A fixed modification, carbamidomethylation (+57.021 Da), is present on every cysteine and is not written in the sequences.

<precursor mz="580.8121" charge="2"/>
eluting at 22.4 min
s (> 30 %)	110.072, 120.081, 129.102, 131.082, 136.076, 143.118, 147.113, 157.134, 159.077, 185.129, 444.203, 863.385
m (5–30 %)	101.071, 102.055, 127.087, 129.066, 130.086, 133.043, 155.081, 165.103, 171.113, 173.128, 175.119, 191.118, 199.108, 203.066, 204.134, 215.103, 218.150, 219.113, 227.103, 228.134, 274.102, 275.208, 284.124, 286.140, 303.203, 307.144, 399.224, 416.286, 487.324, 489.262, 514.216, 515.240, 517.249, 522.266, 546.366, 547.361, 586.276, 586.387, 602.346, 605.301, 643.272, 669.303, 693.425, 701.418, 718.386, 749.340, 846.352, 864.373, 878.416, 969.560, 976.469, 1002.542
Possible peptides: {"SADSVDVALVGK": "very strong"}
Elemental formula: C49H85N13O19; Precursor error: +1.0 ppm; Protein's organism: Anncaliia algerae; Observed mass: 1159.610 Da; Order taken from the database: S1-A2, S4-V5
Assigned peaks: 129.102 (y(1)-H2O); 130.086 (y(1)-NH3); 131.082 (a(2)); 147.113 (y(1)); 159.077 (b(2)); 204.134 (y(2)); 274.102 (b(3)); 286.140 (DVA internal); 303.203 (y(3)); 399.224 (DVAL internal); 416.286 (y(4)); 487.324 (y(5)); 586.387 (y(6)); 701.418 (y(7)); 1002.542 (y(10))

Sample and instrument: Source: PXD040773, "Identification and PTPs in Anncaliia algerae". Origin (species): Anncaliia algerae. The study sought new polar tube proteins of the microsporidian Anncaliia algerae. Polar tubes were purified from germinated spores, and their proteins were extracted in three ways (total extract, SDS extract, and sequential SDS then DTT extract) and identified by LC-MS/MS. The peptides come from proteins digested with trypsin. The fragmentation method was HCD, and the measurements were made on Q Exactive HF.